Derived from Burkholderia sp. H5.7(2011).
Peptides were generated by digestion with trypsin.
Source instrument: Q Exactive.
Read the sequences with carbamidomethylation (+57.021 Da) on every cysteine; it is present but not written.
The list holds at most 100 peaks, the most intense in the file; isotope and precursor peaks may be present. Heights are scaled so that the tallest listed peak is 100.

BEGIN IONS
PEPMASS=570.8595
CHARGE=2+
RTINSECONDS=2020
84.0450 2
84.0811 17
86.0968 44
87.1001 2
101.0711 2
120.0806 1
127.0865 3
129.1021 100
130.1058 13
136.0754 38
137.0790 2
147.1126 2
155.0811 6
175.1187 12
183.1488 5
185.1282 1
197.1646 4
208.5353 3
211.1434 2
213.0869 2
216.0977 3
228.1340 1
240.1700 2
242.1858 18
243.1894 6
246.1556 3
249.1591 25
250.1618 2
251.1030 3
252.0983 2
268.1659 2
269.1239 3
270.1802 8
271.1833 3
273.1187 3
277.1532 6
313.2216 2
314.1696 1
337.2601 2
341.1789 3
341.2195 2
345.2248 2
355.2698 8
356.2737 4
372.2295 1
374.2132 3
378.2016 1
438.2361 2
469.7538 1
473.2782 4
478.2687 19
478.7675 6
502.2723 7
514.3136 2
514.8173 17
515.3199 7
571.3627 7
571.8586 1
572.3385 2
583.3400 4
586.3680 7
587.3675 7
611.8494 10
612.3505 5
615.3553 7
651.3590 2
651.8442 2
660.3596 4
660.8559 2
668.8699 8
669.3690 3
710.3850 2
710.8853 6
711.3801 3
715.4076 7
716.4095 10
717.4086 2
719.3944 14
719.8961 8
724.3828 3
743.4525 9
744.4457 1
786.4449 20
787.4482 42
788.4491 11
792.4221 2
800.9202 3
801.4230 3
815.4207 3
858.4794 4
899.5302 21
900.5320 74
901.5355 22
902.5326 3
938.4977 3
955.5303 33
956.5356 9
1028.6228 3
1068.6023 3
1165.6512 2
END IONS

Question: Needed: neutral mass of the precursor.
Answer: Subtract 1.00728 from the m/z and multiply the result by 2: 1139.704 Da.

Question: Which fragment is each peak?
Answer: y1 175.1187, y2 246.1556, y3 345.2248, y4 473.2782, y5 586.3680, y6 715.4076, y7 786.4449, y8 899.5302, y9 2+ 514.3136, b2 242.1858, b3 355.2698, b3-H2O 337.2601, int(KIA) 313.2216, int(IAE) 314.1696, int(LQV) 341.2195, imm E-H2O 84.0450, imm K-NH3 84.0811, imm L/I 86.0968, imm Q 101.0711, imm L/I 13C 87.1001, b2 13C 243.1894

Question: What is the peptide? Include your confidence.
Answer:
1) IKIAELQVAR (99%)